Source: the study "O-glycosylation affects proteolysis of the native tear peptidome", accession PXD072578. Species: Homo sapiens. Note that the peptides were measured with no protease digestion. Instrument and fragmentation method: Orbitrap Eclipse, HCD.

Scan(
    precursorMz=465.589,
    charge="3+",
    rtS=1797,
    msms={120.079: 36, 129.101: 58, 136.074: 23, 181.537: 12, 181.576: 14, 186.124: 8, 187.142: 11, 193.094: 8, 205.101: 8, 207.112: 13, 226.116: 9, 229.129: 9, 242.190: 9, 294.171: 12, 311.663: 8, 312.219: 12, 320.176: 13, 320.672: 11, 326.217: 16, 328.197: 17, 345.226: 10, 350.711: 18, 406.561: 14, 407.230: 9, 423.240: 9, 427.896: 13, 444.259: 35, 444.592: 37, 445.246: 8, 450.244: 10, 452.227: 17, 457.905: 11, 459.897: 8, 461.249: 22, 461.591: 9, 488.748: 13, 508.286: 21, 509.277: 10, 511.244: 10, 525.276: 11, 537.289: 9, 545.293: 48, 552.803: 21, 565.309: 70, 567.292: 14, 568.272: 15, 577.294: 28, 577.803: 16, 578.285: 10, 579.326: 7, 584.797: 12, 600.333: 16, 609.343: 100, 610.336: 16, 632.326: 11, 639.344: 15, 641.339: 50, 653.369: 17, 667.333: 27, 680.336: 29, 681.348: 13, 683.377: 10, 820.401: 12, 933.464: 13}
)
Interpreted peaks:
- 136.074: imm. Y
- 242.190: b2
- 328.197: y3-17
- 345.226: y3
- 427.896: y11(3+)
- 444.259: prec-64(3+)
- 444.592: prec-64(3+)+i
- 508.286: y4
- 545.293: y10-64(2+)
- 565.309: y5
- 577.294: y10(2+)
- 609.343: y11-64(2+)
- 632.326: b11(2+)
- 641.339: y11(2+)
- 680.336: y6
Peptide matches:
  LKRLGM(+15.99)DGYRGI, probability 99%
Share of listed intensity explained: 42% | Bonds covered: 7 of 11 | Neutral mass: 1393.745 Da | Order not shown by the fragments: R3-M6, R10-G11